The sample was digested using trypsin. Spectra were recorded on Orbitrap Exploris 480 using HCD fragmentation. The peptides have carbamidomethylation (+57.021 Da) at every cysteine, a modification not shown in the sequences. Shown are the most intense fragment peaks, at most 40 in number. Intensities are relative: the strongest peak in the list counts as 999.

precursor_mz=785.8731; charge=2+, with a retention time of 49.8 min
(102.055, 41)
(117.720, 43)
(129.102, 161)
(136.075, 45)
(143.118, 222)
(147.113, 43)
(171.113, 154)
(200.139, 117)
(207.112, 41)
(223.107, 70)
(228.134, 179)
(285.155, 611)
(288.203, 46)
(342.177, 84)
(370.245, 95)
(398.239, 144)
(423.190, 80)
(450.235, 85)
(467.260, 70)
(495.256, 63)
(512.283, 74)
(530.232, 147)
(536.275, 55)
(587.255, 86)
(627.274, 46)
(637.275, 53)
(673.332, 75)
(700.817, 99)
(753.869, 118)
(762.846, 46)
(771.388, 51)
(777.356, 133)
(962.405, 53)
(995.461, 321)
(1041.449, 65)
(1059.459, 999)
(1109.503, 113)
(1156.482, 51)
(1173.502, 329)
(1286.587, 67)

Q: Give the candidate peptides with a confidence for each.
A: GINLNPCEHIM[Oxidation]EK
Certainty: confident

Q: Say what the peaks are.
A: 102.055: imm E, 129.102: y1-18, 143.118: a2, 147.113: y1, 171.113: b2, 200.139: IN-28 internal, 228.134: IN internal, 285.155: b3, 342.177: NLN internal, 370.245: a4, 398.239: b4, 423.190: y3, 495.256: b5-17, 512.283: b5, 530.232: y8^2+, 536.275: y4, 587.255: y9^2+, 637.275: PCEHI internal, 673.332: y5, 700.817: y11^2+, 753.869: parent-64^2+, 777.356: parent-17^2+, 962.405: y7, 995.461: y8-64, 1041.449: y8-18, 1059.459: y8, 1109.503: y9-64, 1156.482: y9-17, 1173.502: y9, 1286.587: y10

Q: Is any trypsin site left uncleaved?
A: None.

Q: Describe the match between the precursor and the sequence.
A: Calculated m/z: 785.8713; error: +2.4 ppm.

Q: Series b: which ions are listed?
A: b2, b3, b4 and b5.

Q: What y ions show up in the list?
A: y1, y3, y4, y5, y7, y8, y9, y10 and y11.